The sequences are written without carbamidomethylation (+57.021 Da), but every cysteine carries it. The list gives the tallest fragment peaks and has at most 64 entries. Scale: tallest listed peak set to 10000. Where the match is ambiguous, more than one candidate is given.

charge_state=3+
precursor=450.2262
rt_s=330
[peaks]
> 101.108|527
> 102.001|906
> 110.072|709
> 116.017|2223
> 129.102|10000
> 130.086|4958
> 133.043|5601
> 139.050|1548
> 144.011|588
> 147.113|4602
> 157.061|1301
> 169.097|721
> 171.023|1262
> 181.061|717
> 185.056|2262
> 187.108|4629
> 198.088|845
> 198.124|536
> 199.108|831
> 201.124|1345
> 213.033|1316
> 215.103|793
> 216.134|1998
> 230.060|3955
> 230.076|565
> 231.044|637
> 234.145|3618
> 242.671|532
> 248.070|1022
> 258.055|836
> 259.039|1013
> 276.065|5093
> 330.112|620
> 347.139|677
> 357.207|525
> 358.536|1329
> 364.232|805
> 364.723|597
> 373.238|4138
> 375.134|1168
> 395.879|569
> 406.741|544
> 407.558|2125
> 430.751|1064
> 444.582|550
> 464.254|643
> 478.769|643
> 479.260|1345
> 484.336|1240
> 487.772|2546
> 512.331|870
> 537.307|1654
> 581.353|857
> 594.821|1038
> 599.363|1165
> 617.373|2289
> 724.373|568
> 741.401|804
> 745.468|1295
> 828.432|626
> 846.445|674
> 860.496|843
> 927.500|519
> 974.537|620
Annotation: 147.113 [y_1 +K]; 234.145 [y_2 +S]; 617.373 [y_5 +RQV]; 745.468 [y_6 +K]; 373.238 [y_6^2]; 860.496 [y_7 +D]; 430.751 [y_7^2]; 974.537 [y_8 +N]; 487.772 [y_8^2]; 537.307 [y_9^2 +V]; 594.821 [y_10^2 +D]; 276.065 [b_2 +CD]; 375.134 [b_3 +V]; 129.102 [y_1-H2O]; 130.086 [y_1-NH3]; 216.134 [y_2-H2O]; 599.363 [y_5-H2O]; 364.232 [y_6-H2O^2]; 364.723 [y_6-NH3^2]; 478.769 [y_8-H2O^2]; 479.260 [y_8-NH3^2]; 258.055 [b_2-H2O]; 133.043 [a_1]; 248.070 [a_2]; 347.139 [a_3]; 169.097 [int. VS-H2O]; 187.108 [int. VS]; 215.103 [int. DV]; 230.076 [int. ND]; 512.331 [int. KRQV]; 101.108 [imm K]
First choice: CDVNDKRQVSK
Conf.: high, 99%
Other possibilities: none
Modifications: only the fixed ones
Calculated mass: 1347.6565 Da
Mass error: +0.2 ppm
Explained intensity: 66%
Bond coverage: 8 of 10
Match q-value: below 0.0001
Species: Mus musculus

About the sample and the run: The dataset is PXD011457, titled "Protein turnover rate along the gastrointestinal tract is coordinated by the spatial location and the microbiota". The sample was prepared from Mus musculus. Sample conditions: fraction: SAX fraction pH 11. Digestion enzyme: trypsin. Ions fragmented via HCD.